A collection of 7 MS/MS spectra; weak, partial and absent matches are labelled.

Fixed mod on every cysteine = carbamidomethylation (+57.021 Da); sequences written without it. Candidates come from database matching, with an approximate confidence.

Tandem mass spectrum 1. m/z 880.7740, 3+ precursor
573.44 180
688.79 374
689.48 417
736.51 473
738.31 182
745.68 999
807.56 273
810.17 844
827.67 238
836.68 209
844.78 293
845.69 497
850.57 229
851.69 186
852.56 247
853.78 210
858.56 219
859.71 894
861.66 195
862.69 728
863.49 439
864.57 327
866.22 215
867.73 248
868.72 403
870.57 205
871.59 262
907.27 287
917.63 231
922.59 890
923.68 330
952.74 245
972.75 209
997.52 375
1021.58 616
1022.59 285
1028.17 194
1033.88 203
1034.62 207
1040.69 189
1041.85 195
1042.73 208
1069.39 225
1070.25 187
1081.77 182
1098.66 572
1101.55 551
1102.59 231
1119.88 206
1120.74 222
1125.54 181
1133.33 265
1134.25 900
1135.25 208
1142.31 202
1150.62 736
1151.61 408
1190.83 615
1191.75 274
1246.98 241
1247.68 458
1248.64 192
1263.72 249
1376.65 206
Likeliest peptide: unassigned

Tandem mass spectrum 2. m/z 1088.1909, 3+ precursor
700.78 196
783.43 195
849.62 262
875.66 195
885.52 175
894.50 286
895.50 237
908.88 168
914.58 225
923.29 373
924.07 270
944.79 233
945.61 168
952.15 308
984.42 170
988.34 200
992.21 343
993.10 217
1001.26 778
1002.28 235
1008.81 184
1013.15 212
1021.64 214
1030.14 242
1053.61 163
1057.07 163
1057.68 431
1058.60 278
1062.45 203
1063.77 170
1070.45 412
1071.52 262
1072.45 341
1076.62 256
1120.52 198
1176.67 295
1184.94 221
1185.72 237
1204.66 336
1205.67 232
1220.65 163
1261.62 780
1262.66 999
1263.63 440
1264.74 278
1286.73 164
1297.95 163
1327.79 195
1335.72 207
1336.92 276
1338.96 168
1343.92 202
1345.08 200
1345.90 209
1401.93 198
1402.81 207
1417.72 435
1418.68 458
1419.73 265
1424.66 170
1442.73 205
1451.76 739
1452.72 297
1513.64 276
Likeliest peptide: none found

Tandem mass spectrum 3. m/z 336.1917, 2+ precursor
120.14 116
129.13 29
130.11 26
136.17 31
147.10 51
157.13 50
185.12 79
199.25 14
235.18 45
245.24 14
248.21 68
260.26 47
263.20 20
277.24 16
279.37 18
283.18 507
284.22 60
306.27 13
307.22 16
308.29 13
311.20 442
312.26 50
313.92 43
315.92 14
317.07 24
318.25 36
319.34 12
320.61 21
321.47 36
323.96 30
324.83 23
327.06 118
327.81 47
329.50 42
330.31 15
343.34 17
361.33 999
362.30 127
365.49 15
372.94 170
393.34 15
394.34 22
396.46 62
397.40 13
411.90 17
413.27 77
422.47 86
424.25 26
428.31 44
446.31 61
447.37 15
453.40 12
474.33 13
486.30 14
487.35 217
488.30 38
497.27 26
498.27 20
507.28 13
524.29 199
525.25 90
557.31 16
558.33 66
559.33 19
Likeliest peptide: unknown

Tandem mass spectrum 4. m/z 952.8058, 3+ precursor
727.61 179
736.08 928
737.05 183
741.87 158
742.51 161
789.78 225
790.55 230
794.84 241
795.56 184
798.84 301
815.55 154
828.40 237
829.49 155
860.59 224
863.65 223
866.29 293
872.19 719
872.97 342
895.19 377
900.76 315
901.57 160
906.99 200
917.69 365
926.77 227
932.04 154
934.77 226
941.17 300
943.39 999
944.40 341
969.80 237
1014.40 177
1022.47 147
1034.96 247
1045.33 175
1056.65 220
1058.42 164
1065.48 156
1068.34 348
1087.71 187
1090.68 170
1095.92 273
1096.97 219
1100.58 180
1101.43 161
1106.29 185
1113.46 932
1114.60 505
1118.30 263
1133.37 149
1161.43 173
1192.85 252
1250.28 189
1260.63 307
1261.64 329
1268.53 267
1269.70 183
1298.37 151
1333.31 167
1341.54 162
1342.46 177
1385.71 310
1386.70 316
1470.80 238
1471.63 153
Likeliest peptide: no confident match

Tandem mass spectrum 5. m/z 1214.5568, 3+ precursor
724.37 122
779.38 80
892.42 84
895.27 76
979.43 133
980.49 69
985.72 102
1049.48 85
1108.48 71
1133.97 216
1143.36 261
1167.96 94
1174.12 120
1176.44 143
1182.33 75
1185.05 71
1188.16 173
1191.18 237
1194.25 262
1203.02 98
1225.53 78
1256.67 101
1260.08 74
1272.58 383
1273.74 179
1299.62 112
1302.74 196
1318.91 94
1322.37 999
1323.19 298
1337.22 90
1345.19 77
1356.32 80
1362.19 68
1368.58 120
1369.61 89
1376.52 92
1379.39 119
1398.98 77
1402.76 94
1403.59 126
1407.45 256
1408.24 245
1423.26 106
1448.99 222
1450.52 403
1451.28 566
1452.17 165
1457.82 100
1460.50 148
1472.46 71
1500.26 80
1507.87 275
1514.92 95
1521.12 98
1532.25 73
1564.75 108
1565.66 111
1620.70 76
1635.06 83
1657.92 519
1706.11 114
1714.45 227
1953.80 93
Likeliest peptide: no reliable match

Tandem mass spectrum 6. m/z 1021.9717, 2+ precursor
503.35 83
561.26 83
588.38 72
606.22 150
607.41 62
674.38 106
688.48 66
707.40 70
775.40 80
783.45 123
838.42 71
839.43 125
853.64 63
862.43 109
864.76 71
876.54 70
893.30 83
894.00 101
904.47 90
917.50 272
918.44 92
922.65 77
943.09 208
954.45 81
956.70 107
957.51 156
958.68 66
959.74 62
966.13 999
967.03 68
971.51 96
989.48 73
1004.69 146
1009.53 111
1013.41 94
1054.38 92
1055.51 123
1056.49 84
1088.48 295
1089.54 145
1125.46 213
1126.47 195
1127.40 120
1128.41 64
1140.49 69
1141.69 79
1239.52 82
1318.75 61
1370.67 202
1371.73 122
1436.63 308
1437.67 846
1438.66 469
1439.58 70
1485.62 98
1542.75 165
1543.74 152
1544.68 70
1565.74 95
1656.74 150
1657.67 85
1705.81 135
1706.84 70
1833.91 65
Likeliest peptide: unassigned

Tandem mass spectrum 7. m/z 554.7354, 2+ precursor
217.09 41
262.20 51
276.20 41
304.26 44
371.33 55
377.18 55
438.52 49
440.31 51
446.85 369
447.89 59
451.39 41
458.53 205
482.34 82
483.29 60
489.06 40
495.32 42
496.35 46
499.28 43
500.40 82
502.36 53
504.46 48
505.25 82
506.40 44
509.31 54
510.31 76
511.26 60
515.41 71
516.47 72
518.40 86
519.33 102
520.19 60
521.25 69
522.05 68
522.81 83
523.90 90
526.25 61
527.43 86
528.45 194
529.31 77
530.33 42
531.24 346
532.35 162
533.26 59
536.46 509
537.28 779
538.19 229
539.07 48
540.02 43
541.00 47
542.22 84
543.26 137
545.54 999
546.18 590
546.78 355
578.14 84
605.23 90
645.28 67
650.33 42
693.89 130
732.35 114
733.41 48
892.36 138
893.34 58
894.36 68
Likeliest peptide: SECSNPTASR, 0.60; other, 0.40
Marked peaks:
217.09 41 b2
262.20 51 y2
276.20 41 unassigned
304.26 44 unassigned
371.33 55 unassigned
377.18 55 b3
438.52 49 unassigned
440.31 51 unassigned
446.85 369 y8^2
447.89 59 unassigned
451.39 41 unassigned
458.53 205 unassigned
482.34 82 unassigned
483.29 60 unassigned
489.06 40 unassigned
495.32 42 unassigned
496.35 46 unassigned
499.28 43 unassigned
500.40 82 unassigned
502.36 53 unassigned
504.46 48 unassigned
505.25 82 unassigned
506.40 44 unassigned
509.31 54 unassigned
510.31 76 unassigned
511.26 60 unassigned
515.41 71 unassigned
516.47 72 unassigned
518.40 86 unassigned
519.33 102 unassigned
520.19 60 unassigned
521.25 69 unassigned
522.05 68 unassigned
522.81 83 unassigned
523.90 90 unassigned
526.25 61 unassigned
527.43 86 unassigned
528.45 194 unassigned
529.31 77 unassigned
530.33 42 unassigned
531.24 346 y5
532.35 162 y5 M+1
533.26 59 unassigned
536.46 509 unassigned
537.28 779 unassigned
538.19 229 unassigned
539.07 48 unassigned
540.02 43 unassigned
541.00 47 unassigned
542.22 84 unassigned
543.26 137 unassigned
545.54 999 precursor-H2O^2
546.18 590 unassigned
546.78 355 unassigned
578.14 84 b5
605.23 90 unassigned
645.28 67 y6
650.33 42 unassigned
693.89 130 unassigned
732.35 114 y7
733.41 48 y7 M+1
892.36 138 y8
893.34 58 y8 M+1
894.36 68 unassigned

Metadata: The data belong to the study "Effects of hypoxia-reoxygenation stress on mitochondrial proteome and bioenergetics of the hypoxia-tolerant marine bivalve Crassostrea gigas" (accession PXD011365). Source species: Magallana gigas. The peptides result from digestion with trypsin. Expect fragment mass errors of up to 0.5 m/z.